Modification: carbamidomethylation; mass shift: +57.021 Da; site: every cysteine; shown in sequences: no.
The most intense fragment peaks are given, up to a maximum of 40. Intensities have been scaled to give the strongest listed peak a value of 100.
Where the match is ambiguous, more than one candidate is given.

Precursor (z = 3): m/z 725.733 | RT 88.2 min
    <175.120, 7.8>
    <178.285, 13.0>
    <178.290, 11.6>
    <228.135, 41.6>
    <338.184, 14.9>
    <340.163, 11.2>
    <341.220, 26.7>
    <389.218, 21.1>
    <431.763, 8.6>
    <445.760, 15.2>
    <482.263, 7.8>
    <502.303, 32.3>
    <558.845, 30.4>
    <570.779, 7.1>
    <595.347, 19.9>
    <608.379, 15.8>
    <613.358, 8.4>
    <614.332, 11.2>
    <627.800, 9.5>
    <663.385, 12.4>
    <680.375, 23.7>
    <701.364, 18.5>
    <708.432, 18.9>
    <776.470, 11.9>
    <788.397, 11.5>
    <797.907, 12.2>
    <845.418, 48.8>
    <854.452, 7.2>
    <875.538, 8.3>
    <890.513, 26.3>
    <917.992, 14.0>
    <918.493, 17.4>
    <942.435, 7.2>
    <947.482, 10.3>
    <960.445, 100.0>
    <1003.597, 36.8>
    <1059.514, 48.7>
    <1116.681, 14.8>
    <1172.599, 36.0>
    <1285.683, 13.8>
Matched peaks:
y(1)+: 175.12
b(2)+: 228.14
y(2)+: 338.18
PQN internal: 340.16
b(3)+: 341.22
y(4)+: 614.33
PQNPLI internal: 663.39
b(6)+: 680.38
y(5)+: 701.36
y(6)+: 788.40
y(7)+: 845.42
b(8)+: 890.51
y(16)++: 917.99
y(16)++ isotope: 918.49
y(8)-H2O+: 942.44
y(8)+: 960.45
b(9)+: 1003.60
y(9)+: 1059.51
b(10)+: 1116.68
y(10)+: 1172.60
y(11)+: 1285.68
Leading candidate: VQIPQNPLILVDGSSYLYR (firm)
Calculated mass: 2174.1736 Da
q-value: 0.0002
From protein: DNA polymerase I (polA, P00582)
Taxon: Escherichia coli
Measured neutral mass: 2174.177 Da

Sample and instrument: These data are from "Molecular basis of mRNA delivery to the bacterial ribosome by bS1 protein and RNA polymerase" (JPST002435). Organism(s): Escherichia coli. Sample details: fraction: peptide SEC fraction 8. The proteins underwent trypsin digestion. The instrument in this experiment was Orbitrap Fusion Lumos; ions were fragmented by HCD.